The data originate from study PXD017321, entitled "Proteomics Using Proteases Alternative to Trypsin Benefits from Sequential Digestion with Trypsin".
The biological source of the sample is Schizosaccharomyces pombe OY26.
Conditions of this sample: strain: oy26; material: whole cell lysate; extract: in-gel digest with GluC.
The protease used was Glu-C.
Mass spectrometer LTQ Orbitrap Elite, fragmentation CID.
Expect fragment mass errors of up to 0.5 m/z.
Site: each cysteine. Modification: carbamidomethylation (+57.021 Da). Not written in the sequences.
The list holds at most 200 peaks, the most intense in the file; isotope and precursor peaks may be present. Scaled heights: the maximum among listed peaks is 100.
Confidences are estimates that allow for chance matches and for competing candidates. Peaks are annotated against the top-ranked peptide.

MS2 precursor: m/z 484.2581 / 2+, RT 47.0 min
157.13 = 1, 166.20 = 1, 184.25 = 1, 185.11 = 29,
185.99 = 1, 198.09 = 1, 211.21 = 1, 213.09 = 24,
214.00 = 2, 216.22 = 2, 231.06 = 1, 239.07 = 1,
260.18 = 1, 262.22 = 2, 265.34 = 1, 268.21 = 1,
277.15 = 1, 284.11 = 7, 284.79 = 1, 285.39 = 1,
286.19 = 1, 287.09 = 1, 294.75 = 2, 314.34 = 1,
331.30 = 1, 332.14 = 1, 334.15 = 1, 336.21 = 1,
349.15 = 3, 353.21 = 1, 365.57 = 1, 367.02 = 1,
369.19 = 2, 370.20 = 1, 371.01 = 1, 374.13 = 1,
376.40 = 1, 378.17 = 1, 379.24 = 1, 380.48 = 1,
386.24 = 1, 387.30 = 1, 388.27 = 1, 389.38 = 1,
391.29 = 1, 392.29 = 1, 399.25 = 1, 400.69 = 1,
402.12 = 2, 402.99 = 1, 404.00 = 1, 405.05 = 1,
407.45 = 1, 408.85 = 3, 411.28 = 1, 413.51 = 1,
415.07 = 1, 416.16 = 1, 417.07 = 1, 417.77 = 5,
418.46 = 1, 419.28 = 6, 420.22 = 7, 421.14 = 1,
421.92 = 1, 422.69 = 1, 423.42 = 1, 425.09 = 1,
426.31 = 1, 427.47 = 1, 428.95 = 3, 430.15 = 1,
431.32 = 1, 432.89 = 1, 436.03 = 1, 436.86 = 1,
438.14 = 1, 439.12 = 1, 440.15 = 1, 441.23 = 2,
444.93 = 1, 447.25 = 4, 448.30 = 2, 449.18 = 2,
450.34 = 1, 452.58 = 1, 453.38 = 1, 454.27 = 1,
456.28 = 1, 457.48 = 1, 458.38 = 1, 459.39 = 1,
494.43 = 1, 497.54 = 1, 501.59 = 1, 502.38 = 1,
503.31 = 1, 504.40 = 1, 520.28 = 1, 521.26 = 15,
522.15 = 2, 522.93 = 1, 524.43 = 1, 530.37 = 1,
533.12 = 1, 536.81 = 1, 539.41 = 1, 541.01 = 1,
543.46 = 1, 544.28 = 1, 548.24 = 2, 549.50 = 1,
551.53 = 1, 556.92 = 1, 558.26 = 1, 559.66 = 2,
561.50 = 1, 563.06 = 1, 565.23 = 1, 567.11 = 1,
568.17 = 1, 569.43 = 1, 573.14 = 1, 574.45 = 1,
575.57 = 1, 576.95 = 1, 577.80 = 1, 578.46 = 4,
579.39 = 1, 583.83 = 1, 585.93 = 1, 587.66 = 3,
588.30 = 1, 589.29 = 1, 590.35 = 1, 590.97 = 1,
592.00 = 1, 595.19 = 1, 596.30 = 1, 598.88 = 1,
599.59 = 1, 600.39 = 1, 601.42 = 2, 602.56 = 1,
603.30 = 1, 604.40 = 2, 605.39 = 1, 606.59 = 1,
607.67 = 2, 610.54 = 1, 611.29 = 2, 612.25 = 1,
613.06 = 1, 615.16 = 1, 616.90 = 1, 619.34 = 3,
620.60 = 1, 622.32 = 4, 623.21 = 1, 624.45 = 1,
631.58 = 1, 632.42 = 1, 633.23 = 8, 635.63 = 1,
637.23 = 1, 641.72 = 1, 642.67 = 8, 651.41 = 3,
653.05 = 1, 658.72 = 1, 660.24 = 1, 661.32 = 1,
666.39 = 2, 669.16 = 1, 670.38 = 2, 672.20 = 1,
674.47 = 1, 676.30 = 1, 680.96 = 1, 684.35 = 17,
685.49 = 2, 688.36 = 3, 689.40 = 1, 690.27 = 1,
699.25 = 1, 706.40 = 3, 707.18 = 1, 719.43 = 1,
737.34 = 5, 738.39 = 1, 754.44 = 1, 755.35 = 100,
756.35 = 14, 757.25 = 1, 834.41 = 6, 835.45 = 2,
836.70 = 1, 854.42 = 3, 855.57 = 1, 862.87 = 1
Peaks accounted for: 755.35 is y7, 185.11 is a2, 213.09 is b2, 684.35 is y6, 521.26 is y5, 756.35 is y7 M+1, 284.11 is b3, 420.22 is y4, 834.41 is b8, 737.34 is y7-H2O, 447.25 is b4, 854.42 is y8, 688.36 is b7-H2O, 619.34 is b6, 706.40 is b7, 349.15 is y3, 685.49 is y6 M+1, 548.24 is b5, 835.45 is b8 M+1, 522.15 is y5 M+1, 738.39 is y7-H2O M+1, 855.57 is y8 M+1, 421.14 is y4 M+1, 689.40 is b7-H2O M+1
Peptide call: LVAYTASKD
How sure: confident
Chemical formula: C43H70N10O15 | Precursor error: -0.6 ppm | Intensity explained: 60% | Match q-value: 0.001 | Precursor neutral mass: 966.502 Da | Termini: one end was not made by the enzyme